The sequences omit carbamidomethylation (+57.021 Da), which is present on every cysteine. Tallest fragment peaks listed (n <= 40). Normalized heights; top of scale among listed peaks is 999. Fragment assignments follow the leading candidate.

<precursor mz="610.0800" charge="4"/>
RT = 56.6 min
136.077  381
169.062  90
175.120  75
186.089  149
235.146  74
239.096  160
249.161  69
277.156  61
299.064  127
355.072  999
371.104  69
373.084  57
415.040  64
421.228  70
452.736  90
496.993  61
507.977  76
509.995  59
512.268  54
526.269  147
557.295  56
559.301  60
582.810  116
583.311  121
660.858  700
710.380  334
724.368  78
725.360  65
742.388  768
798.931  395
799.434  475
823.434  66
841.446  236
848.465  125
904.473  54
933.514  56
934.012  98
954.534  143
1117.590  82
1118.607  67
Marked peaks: 136.077 (immonium Y) | 169.062 (b2-NH3) | 175.120 (y1) | 186.089 (b2) | 249.161 (internal-LY-CO) | 277.156 (internal-LY) | 452.736 (y8^2) | 526.269 (y9^2) | 582.810 (y10^2) | 583.311 (y10^2 M+1) | 660.858 (y12^2) | 710.380 (y6) | 724.368 (b8-H2O) | 742.388 (y13^2) | 798.931 (y14^2) | 799.434 (y14^2 M+1) | 823.434 (b9-H2O) | 841.446 (b9) | 848.465 (y15^2) | 904.473 (y8) | 933.514 (y17^2) | 934.012 (y17^2 M+1) | 954.534 (b10) | 1117.590 (b11)
Best match: GQDSLAGLVLYVGLFGHPGMLHR
Match probability: 0.99
Alternative assignments: none
Monoisotopic mass: 2436.2736 Da; Mass error: +7.1 ppm; Explained intensity: 70%; Bond coverage: 11 of 22; Taxon: Homo sapiens; Observed mass: 2436.291 Da; Order taken from the database: G1-Q2, D3-A6, G7-L8, V12-G13, G16-H17, P18-H22

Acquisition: Sample from Homo sapiens. Digest: trypsin. The experiment used HCD for fragmentation.